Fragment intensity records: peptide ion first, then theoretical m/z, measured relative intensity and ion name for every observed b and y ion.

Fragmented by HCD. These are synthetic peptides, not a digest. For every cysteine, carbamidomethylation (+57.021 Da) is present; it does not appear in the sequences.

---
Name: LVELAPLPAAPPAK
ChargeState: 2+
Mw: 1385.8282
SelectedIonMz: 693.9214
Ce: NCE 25
masses: [147.11, 213.16, 326.19, 342.20, 412.26, 431.26, 455.29, 526.32, 651.38, 861.52, 932.56, 1045.64, 1174.68]
heights: [5, 19, 2, 24, 20, 5, 17, 22, 14, 100, 25, 8, 7]
annotation: ["y1", "b2", "y7++", "b3", "y4", "y9++", "b4", "b5", "y7", "y9", "y10", "y11", "y12"]

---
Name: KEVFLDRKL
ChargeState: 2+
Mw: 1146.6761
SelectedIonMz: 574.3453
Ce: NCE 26
masses: [258.14, 260.20, 357.21, 416.30, 445.78, 504.28, 508.80, 510.30, 531.32, 617.37, 644.41, 732.39, 791.48, 888.49, 890.55, 1019.59]
heights: [9, 6, 26, 33, 9, 9, 54, 31, 22, 6, 27, 26, 81, 10, 100, 79]
annotation: ["b2", "y2", "b3", "y3", "y7++", "b4", "b8++", "y8++", "y4", "b5", "y5", "b6", "y6", "b7", "y7", "y8"]

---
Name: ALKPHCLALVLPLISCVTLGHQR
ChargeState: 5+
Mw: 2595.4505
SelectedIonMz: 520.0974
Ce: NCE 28
masses: [175.12, 185.13, 303.18, 356.20, 405.73, 410.73, 460.92, 485.75, 497.26, 502.79, 529.26, 585.81, 608.87, 610.34, 642.35, 657.39, 690.87, 711.39, 713.93, 810.46, 820.45, 1057.52]
heights: [8, 49, 9, 11, 10, 10, 47, 29, 38, 71, 80, 74, 100, 22, 20, 24, 40, 30, 17, 8, 10, 11]
annotation: ["y1", "b2", "y2", "y6++", "y7++", "b7++", "y12+++", "y8++", "y4", "b9++", "y9++", "y10++", "b11++", "y5", "y11++", "b12++", "y12++", "y6", "b13++", "y7", "b7", "y9"]

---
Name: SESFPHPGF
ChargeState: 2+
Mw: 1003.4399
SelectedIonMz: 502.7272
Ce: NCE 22
masses: [166.09, 217.08, 277.64, 304.11, 320.16, 351.17, 394.69, 420.19, 451.18, 457.22, 459.21, 548.24, 554.27, 685.29, 701.34, 788.37, 839.37, 917.42]
heights: [2, 61, 1, 11, 11, 1, 1, 1, 2, 3, 1, 1, 36, 3, 13, 100, 1, 1]
annotation: ["y1", "b2", "y5++", "b3", "y3", "y6++", "y7++", "b8++", "b4", "y4", "y8++", "b5", "y5", "b6", "y6", "y7", "b8", "y8"]

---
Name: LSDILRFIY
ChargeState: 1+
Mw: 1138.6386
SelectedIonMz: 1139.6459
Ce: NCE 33
masses: [201.12, 316.15, 429.23, 542.32, 598.33, 698.42, 711.42, 824.50, 845.49, 939.53, 958.57, 1026.56]
heights: [5, 33, 25, 6, 8, 36, 7, 100, 15, 7, 18, 2]
annotation: ["b2", "b3", "b4", "b5", "y4", "b6", "y5", "y6", "b7", "y7", "b8", "y8"]

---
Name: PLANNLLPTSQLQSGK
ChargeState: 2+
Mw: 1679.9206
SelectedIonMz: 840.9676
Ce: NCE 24
masses: [147.11, 204.13, 211.14, 282.18, 291.17, 396.22, 419.22, 510.27, 532.31, 623.35, 660.37, 736.44, 747.40, 848.45, 945.50, 1058.58, 1171.67, 1285.71, 1399.75, 1470.79]
heights: [3, 3, 10, 8, 8, 7, 5, 7, 3, 18, 2, 26, 3, 3, 100, 28, 6, 4, 5, 5]
annotation: ["y1", "y2", "b2", "b3", "y3", "b4", "y4", "b5", "y5", "b6", "y6", "b7", "y7", "y8", "y9", "y10", "y11", "y12", "y13", "y14"]